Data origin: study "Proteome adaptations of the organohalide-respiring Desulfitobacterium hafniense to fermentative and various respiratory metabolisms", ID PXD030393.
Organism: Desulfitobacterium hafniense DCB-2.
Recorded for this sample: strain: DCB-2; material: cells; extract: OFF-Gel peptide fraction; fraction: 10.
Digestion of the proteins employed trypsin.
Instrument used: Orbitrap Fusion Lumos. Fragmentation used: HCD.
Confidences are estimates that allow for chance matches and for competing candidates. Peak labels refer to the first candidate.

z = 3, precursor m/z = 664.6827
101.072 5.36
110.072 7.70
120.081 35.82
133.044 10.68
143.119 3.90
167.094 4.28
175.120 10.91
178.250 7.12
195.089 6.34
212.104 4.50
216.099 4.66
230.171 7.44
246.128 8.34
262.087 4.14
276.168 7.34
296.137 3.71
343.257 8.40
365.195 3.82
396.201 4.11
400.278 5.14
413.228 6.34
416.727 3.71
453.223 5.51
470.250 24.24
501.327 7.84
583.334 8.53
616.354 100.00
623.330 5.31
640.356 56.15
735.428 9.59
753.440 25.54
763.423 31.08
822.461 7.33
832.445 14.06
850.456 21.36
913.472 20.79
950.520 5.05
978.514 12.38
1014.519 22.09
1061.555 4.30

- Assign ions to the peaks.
  y1 +R	175.120
y2 +T	276.168
y3 +H	413.228
y4 +G	470.250
y5 +I	583.334
y6 +G	640.356
y7 +I	753.440
y8 +C[+57.0215]	913.472
y9 +T	1014.519
b1 +[+229.1629]-L	343.257
b2 +G	400.278
b3 +T	501.327
b4 +D	616.354
b5 +F	763.423
b6 +S	850.456
b7 +Q	978.514
y3-NH3	396.201
y4-NH3	453.223
y6-NH3	623.330
y7-H2O	735.428
b6-H2O	832.445
b8-H2O	1061.555
a6	822.461
a7	950.520
GH-CO internal	167.094
GH internal	195.089
SQ internal	216.099
TC[+57.0215] internal	262.087
GHT internal	296.137
GIGH internal	365.195
imm Q	101.072
imm H	110.072
imm F	120.081
imm C(cam)	133.044
cleaved tag	230.171

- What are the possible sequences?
  [+229.1629]-LGTDFSQTC[+57.0215]IGIGHTR 99%

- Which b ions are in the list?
  b1, b2, b3, b4, b5, b6 and b7.

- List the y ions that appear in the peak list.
  y1, y2, y3, y4, y5, y6, y7, y8 and y9.

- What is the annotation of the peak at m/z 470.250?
  m/z 470.250 is y4: the last 4 residues (GHTR), charge 1+.

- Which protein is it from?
  Glutamine--fructose-6-phosphate aminotransferase [isomerizing] (glmS, B8FX13), residues 58 to 73.